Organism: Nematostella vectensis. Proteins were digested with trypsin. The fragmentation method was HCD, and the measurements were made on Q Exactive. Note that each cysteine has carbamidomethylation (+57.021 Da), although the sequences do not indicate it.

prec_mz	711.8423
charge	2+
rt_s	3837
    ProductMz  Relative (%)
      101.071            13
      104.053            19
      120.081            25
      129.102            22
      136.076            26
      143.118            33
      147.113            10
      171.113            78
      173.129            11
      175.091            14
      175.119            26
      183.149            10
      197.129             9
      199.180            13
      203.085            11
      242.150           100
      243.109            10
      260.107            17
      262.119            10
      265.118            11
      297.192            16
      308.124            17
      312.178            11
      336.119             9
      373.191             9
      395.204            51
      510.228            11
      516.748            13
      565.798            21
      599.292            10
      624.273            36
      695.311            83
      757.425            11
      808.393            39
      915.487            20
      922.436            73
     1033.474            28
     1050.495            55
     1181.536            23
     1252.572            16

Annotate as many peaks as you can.
175.12 [y(1) +R], 395.20 [y(3) +GY], 510.23 [y(4) +D], 624.27 [y(5) +N], 695.31 [y(6) +A], 808.39 [y(7) +L], 922.44 [y(8) +N], 1050.50 [y(9) +Q], 1181.54 [y(10) +M], 1252.57 [y(11) +A], 171.11 [b(2) +VA], 242.15 [b(3) +A], 373.19 [b(4) +M], 1033.47 [y(9)-17], 516.75 [y(9)-18^2], 143.12 [a(2)], 175.09 [AM-28 internal], 203.09 [AM internal], 243.11 [QN internal], 260.11 [MQ internal], 336.12 [DGY internal], 101.07 [imm Q], 104.05 [imm M], 136.08 [imm Y]

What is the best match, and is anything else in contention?
VAAMQNLANDGYR, probability 0.99

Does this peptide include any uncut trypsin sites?
No missed sites.

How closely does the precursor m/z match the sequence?
Theoretical m/z 711.8434; mass error -1.5 ppm.

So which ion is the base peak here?
Ion b(3) is the peak at m/z 242.150: the first 3 residues (VAA), charge 1+.